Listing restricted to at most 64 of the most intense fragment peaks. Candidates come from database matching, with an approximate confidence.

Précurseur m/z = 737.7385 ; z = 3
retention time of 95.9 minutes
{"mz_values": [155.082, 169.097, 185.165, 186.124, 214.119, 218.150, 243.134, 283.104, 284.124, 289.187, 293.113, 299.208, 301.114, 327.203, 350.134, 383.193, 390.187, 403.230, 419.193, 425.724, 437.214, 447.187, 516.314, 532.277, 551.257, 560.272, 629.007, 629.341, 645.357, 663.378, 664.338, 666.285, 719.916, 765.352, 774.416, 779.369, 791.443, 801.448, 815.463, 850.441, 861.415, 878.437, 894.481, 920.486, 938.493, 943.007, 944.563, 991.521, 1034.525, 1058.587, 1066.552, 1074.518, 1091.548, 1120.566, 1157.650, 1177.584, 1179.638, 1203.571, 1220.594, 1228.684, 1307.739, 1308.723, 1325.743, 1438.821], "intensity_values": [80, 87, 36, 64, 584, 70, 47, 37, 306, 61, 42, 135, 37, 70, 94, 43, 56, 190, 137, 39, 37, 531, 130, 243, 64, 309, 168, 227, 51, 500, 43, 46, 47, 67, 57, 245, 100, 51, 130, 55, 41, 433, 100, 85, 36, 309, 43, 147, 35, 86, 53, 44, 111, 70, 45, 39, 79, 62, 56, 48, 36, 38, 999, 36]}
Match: GGVIPGEYIPAVDKGIQEQLK - 0.95
Chemical formula: C100H163N25O31
Calculated mass: 2210.1947 Da
Precursor mass error: -0.5 ppm
Matched intensity: 55%
Bond coverage: 11 of 20
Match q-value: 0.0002
Stretches of unproven order: G1-V3, G6-E7, D13-K14, G15-I16, Q17-K21
Matched peaks: 1325.743 is y12, 214.119 is b3, 447.187 is int PGEY, 663.378 is y12++, 560.272 is int PGEYI, 943.007 is y17++, 284.124 is int PGE, 299.208 is a4, 815.463 is y7, 894.481 is y16++, 350.134 is int GEY, 1058.587 is y9, 327.203 is b4, 186.124 is a3, 645.357 is y5, 801.448 is y14++, 1228.684 is y11, 719.916 is y13++, 1157.650 is y10, 383.193 is int PAVD, 1308.723 is y12-NH3, 1307.739 is y12-H2O, 1438.821 is y13
Another precursor seems to contribute: LGEHNIDVLEGNEQFINAAK [z=3] - 218.150 is y2, 289.187 is y3, 403.230 is y4, 437.214 is b4, 516.314 is y5, 551.257 is b5, 664.338 is b6, 779.369 is b7, 791.443 is y7, 878.437 is b8, 920.486 is y8, 991.521 is b9, 1034.525 is y9, 1091.548 is y10, 1120.566 is b10, 1177.584 is b11, 1220.594 is y11

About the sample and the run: The protein sample was treated with trypsin for digestion. Acquired on Q Exactive HF with HCD.